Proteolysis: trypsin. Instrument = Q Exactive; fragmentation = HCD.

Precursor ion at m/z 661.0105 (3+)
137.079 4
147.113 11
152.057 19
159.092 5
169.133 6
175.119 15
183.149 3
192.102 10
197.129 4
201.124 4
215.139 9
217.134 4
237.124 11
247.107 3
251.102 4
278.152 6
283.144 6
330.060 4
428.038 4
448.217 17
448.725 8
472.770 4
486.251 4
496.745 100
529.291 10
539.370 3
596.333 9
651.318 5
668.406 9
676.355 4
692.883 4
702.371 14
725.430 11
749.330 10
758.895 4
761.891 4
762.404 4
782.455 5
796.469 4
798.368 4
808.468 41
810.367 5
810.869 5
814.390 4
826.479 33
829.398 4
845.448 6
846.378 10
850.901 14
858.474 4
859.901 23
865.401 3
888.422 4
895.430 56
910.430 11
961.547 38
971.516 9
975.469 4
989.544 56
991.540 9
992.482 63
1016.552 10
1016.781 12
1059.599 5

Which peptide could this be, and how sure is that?
LRVGLEGTYPPFNFQDK, probability 99%

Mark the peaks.
- y8++, 496.745
- y8+, 992.482
- y7+, 895.430
- b9+, 989.544
- b8-H2O+, 808.468
- a9+, 961.547
- b8+, 826.479
- y7++, 448.217
- b7+, 725.430
- y1+, 147.113
- PFNFQD internal, 749.330
- b6+, 668.406
- b9-H2O+, 971.516
- y5+, 651.318
- y6+, 798.368
- y8-NH3+, 975.469
- b5+, 539.370

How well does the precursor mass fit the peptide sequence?
Since the calculated m/z is 661.0108, the error works out to -0.4 ppm.

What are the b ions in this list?
b5, b6, b7, b8 and b9.

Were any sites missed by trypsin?
1, located after R2.